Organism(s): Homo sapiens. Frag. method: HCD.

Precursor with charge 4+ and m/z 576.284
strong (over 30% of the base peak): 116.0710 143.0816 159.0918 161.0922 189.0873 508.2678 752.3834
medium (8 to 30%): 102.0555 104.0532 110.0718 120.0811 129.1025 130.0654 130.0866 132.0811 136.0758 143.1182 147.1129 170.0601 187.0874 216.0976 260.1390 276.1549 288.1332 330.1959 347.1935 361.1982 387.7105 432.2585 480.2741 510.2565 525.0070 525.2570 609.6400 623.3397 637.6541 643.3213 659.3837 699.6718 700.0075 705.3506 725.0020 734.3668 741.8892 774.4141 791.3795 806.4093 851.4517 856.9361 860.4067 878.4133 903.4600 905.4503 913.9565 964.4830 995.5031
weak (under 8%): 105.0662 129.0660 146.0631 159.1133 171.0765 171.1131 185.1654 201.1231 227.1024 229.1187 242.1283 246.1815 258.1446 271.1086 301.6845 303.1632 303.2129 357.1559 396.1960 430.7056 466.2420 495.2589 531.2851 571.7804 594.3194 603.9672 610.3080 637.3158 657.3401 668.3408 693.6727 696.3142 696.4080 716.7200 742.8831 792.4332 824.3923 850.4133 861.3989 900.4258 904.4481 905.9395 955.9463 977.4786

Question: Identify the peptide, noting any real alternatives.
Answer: STWTNTEFRYLEDGGLERK, 0.99

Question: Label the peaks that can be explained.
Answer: 102.0555 (immonium E), 120.0811 (immonium F), 129.1025 (y1-18), 130.0866 (y1-17), 136.0758 (immonium Y), 147.1129 (y1), 159.0918 (immonium W), 161.0922 (a2), 171.0765 (b2-18), 189.0873 (b2), 301.6845 (y5^2), 303.2129 (y2), 330.1959 (y6^2), 357.1559 (b3-18), 387.7105 (y7^2), 432.2585 (y3), 571.7804 (parent-18^4), 609.6400 (y15^3), 643.3213 (y16^3), 659.3837 (y6), 705.3506 (y17^3), 741.8892 (y12^2), 774.4141 (y7), 806.4093 (y13^2), 856.9361 (y14^2), 903.4600 (y8), 905.4503 (y15-17^2), 913.9565 (y15^2), 964.4830 (y16^2)

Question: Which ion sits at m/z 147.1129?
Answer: The peak at m/z 147.1129 is y1: the last residue (K), charge 1+.

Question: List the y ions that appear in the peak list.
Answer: y1, y2, y3, y5, y6, y7, y8, y12, y13, y14, y15, y16 and y17.

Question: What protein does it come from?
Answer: Epoxide hydrolase 1 (EPHX1, P07099), residues 330 to 348.